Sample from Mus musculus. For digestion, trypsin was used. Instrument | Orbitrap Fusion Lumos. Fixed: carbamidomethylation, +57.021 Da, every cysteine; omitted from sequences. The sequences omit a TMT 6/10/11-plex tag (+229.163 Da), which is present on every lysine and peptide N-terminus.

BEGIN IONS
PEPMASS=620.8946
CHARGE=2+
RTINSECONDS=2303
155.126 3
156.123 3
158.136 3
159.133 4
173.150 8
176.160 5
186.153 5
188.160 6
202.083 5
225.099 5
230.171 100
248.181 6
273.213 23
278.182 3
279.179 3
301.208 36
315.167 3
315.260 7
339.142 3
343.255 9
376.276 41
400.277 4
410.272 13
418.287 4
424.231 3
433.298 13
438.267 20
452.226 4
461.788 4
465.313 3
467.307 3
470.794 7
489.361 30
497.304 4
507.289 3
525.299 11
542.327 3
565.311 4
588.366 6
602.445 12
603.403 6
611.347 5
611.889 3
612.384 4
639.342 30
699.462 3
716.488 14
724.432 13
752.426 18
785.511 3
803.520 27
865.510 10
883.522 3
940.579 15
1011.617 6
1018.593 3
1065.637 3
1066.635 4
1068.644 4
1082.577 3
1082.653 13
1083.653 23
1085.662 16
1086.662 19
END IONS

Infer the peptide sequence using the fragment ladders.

Precursor at m/z 620.8946 and 2+, hence neutral mass 1239.775 Da.

y series (read from the C-terminus; start 19.018, water plus a proton):
y1 376.276: +357.258 = K(+229.16)
y2 489.361: +113.085 = L/I
y3 602.445: +113.084 = L/I
y4 716.488: +114.043 = N
y5 803.520: +87.032 = S
y6 940.579: +137.059 = H
The whole peptide (MH+) lies 300.20 above the last y ion, matching A with the terminal +229.16

b-ion ladder, read starting at the N-terminus, from a single proton (1.007):
b1 301.208: +300.201 = A with the terminal +229.16
b2 438.267: +137.059 = H
b3 525.299: +87.032 = S
b4 639.342: +114.043 = N
b5 752.426: +113.084 = L/I
b6 865.510: +113.084 = L/I
Mass difference, last b ion to MH+ minus H2O: 357.26 = K(+229.16)

The match is the peptide AHSNILK. Its calculated mass is 1239.771 Da. Caveat: nothing in these steps tells L from I.

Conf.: 99%
Peak labels:
internal-SN: 202.083
internal-HS: 225.099
intact tag: 230.171
a1+: 273.213
b1+: 301.208
internal-SNI: 315.167
internal-HSN: 339.142
y1+: 376.276
a2+: 410.272
b2+: 438.267
internal-HSNI: 452.226
y6-H2O++: 461.788
y6++: 470.794
y2+: 489.361
a3+: 497.304
b3-H2O+: 507.289
b3+: 525.299
y3+: 602.445
a4+: 611.347
precursor-H2O++: 611.889
precursor-NH3++: 612.384
b4+: 639.342
y4-NH3+: 699.462
y4+: 716.488
a5+: 724.432
b5+: 752.426
y5-H2O+: 785.511
y5+: 803.520
b6+: 865.510
y6+: 940.579